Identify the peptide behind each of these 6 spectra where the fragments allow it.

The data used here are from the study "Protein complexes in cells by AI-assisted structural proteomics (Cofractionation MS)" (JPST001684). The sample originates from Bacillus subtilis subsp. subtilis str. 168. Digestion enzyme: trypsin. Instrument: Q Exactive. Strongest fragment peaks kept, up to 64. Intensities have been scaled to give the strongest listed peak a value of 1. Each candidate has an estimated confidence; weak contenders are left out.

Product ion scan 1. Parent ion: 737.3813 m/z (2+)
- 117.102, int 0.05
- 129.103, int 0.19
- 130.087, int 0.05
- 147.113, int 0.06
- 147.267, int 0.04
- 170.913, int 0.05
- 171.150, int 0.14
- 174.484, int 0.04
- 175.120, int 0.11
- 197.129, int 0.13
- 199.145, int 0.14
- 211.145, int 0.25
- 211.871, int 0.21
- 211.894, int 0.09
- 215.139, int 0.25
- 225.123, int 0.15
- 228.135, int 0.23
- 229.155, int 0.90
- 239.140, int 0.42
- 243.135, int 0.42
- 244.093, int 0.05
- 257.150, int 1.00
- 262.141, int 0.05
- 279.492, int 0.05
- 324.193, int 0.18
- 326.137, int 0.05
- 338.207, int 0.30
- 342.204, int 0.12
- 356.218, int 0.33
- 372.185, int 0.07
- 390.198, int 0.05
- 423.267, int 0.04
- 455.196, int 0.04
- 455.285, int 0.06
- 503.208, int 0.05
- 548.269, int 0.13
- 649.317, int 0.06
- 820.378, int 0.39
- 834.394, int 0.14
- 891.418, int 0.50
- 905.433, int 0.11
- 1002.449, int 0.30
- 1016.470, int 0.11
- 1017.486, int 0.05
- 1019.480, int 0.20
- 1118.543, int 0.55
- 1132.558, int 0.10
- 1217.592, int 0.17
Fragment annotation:
147.113: y1 +K
262.141: y2 +D
390.198: y3 +Q
548.269: y5 +GT
649.317: y6 +T
820.378: y8 +GN
891.418: y9 +A
1019.480: y10 +Q
1118.543: y11 +V
257.150: b2 +E[Methyl]L
356.218: b3 +V
455.285: b4 +V
129.103: y1-H2O
130.087: y1-NH3
372.185: y3-H2O
1002.449: y10-NH3
239.140: b2-H2O
338.207: b3-H2O
229.155: a2
171.150: int VV-CO
199.145: int VV
228.135: int VQ
244.093: int QD
Top hit: E[Methyl]LVVQAGNTGTQDK
Estimated probability: 0.85
Close rivals: something unlisted [0.15]
Share of listed intensity explained: 67%; Bonds covered: 10 of 13; From protein: Flagellin (hag, P02968)

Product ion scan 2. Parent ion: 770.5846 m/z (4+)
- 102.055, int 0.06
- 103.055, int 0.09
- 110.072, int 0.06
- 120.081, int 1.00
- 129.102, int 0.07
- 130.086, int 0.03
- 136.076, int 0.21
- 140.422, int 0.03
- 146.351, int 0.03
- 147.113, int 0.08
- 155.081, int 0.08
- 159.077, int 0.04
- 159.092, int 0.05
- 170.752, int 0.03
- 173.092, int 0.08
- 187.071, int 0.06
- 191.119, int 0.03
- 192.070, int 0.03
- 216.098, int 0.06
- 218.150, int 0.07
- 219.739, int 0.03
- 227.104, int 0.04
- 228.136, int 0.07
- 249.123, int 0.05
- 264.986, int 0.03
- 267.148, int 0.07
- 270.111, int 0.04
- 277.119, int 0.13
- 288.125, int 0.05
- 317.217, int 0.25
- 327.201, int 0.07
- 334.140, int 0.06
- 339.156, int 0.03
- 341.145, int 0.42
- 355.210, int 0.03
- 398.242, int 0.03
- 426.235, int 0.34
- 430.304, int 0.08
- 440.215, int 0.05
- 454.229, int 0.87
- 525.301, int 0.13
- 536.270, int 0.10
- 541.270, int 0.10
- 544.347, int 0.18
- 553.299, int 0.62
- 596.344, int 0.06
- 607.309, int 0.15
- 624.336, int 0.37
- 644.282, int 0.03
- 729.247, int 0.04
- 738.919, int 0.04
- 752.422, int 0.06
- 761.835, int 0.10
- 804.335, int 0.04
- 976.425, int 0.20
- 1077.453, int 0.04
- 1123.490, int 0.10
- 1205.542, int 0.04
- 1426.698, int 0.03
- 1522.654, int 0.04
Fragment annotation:
147.113: y1 +K
218.150: y2 +A
355.210: y3 +H
541.270: y5 +GE
1205.542: y10
1522.654: y13 +PGY
761.835: y13^2+
804.335: b7
976.425: b9 +TA
1123.490: b10 +F
129.102: y1-H2O
130.086: y1-NH3
334.140: int FEG
102.055: imm E
110.072: imm H
120.081: imm F
136.076: imm Y
Top hit: C[+71.0371]AN[+0.9840]RDTATAFFEGTPGYEEQMFGEHAK
Estimated probability: 0.80
Close rivals: something unlisted [0.20]

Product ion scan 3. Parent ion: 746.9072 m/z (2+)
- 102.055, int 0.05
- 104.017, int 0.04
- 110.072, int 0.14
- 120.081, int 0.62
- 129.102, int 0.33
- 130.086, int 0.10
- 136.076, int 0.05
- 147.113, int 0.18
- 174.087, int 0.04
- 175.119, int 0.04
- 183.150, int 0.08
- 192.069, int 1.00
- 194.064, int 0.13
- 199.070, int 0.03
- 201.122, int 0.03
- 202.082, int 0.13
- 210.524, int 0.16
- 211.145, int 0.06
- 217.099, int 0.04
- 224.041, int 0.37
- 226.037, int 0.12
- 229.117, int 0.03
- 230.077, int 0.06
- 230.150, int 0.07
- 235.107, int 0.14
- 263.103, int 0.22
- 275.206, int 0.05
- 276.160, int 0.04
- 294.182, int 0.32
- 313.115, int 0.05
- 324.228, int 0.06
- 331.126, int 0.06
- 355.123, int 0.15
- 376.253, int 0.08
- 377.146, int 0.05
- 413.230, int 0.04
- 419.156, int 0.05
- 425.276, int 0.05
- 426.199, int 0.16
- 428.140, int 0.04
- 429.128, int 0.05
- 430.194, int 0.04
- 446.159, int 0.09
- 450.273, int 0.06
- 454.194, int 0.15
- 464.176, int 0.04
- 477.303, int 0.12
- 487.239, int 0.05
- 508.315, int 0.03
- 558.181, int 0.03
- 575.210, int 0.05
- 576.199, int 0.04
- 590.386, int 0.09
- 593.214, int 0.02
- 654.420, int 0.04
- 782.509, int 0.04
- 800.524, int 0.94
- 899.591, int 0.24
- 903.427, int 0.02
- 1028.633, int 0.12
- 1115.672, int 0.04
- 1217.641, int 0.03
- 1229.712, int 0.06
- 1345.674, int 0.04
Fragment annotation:
147.113: y1 +K
275.206: y2 +K
376.253: y3 +T
477.303: y4 +T
590.386: y5 +L
800.524: y7 +PI
899.591: y8 +V
1028.633: y9 +E
1115.672: y10 +S
1229.712: y11 +N
263.103: b2 +FD
377.146: b3 +N
464.176: b4 +S
593.214: b5 +E
129.102: y1-H2O
130.086: y1-NH3
782.509: y7-H2O
575.210: b5-H2O
576.199: b5-NH3
235.107: a2
174.087: int NS-CO
183.150: int PI-CO
201.122: int EV-CO
202.082: int NS
211.145: int PI
229.117: int EV
230.077: int DN
230.150: int TK
313.115: int NSE-H2O
324.228: int PIL
331.126: int NSE
425.276: int PILT
430.194: int NSEV
654.420: int PILTTK
102.055: imm E
120.081: imm F
Top hit: FDNSEVPILTTKK as its M+1 isotope
Estimated probability: 0.99
Close rivals: none
Share of listed intensity explained: 56%; Bonds covered: 10 of 12

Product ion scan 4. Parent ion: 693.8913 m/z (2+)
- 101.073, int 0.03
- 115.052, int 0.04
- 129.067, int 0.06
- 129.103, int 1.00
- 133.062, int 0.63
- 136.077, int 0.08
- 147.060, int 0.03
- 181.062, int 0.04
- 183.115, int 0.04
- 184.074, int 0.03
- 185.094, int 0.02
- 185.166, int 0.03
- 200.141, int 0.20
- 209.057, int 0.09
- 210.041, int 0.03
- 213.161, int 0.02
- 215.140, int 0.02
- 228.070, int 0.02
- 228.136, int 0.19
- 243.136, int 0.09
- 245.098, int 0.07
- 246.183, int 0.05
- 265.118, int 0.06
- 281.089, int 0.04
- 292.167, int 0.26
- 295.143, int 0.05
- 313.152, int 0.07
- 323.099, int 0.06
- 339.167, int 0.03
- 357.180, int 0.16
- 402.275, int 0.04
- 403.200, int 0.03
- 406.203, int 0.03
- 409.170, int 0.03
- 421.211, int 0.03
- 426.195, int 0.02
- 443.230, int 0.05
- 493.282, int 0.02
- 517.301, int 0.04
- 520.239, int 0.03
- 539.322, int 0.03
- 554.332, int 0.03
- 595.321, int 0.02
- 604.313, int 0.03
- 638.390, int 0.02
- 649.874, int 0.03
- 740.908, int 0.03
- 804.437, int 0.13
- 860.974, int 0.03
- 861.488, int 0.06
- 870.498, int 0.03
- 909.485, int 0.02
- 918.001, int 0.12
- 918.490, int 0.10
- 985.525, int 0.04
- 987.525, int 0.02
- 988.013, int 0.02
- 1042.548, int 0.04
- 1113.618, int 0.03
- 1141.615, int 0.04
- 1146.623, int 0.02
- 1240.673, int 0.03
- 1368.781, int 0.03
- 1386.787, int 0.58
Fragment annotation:
246.183: y2 +VK
402.275: y4 +GV
517.301: y5 +N[Deamidated]
870.498: b7
985.525: b8 +N[Deamidated]
1042.548: b9 +G
1141.615: b10 +V
1240.673: b11 +V
129.103: y1-H2O
1113.618: a10
1386.787: parent
Top hit: RIMENLLN[Deamidated]GVVK
Estimated probability: 0.65
Close rivals: something unlisted [0.35]

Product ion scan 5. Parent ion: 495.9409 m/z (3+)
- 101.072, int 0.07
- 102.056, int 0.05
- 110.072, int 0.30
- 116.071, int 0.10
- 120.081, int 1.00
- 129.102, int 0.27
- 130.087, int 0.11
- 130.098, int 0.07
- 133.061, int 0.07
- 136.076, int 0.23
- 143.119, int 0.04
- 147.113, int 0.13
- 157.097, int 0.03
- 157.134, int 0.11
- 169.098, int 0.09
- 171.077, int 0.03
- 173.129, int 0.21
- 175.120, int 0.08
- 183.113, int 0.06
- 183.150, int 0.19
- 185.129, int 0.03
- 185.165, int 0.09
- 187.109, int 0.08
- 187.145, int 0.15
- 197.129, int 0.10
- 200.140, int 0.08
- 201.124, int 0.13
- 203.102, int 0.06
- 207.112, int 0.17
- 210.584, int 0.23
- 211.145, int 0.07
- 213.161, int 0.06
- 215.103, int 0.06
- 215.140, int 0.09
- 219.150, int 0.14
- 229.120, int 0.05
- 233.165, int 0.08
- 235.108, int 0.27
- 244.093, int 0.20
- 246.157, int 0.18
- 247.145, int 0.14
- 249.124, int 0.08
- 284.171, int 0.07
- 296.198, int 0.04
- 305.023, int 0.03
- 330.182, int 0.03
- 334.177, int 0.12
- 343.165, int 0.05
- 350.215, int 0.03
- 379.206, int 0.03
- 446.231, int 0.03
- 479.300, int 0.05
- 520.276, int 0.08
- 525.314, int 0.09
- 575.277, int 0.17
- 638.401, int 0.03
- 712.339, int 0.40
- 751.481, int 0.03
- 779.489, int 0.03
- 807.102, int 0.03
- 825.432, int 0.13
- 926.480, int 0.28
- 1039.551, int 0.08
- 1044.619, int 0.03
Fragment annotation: -
Top hit: no peptide assigned

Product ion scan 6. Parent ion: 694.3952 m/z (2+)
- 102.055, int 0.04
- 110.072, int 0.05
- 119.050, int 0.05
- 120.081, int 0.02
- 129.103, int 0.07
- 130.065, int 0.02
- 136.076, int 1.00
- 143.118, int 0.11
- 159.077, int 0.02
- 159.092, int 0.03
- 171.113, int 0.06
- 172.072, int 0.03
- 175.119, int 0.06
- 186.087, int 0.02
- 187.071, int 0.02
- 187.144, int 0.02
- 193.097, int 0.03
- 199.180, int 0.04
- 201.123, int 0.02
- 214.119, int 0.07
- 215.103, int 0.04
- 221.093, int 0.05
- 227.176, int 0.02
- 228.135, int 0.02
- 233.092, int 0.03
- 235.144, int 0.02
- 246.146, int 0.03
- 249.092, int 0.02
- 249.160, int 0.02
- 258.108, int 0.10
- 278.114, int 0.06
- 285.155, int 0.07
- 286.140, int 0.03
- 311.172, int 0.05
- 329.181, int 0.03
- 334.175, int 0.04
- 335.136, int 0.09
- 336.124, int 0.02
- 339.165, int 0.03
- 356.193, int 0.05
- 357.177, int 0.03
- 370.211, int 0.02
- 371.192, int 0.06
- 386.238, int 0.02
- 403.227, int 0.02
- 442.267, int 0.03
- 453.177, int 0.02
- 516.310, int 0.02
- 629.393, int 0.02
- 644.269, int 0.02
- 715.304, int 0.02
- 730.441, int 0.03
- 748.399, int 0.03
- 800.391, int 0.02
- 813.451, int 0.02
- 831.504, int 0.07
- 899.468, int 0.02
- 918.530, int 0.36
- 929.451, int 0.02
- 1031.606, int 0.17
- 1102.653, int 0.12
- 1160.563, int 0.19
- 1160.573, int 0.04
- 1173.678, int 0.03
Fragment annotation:
175.119: y1 +R
403.227: y3 +LD
516.310: y4 +L
629.393: y5 +L
730.441: y6 +T
831.504: y7 +T
918.530: y8 +S
1031.606: y9 +I
1102.653: y10 +A
1173.678: y11 +A
215.103: b2 +VN[Deamidated]
286.140: b3 +A
357.177: b4 +A
339.165: b4-H2O
329.181: a4
258.108: int N[Deamidated]AA
371.192: int N[Deamidated]AAI
Top hit: VN[Deamidated]AAISTTLLLDR
Estimated probability: 0.80
Close rivals: VNAAISTTLLLDR as its M+1 isotope [0.15]
A deamidated peptide is hard to tell from a heavier isotope of the unmodified one.
From protein: 5'-methylthioadenosine/S-adenosylhomocysteine nucleosidase (mtnN, O32028)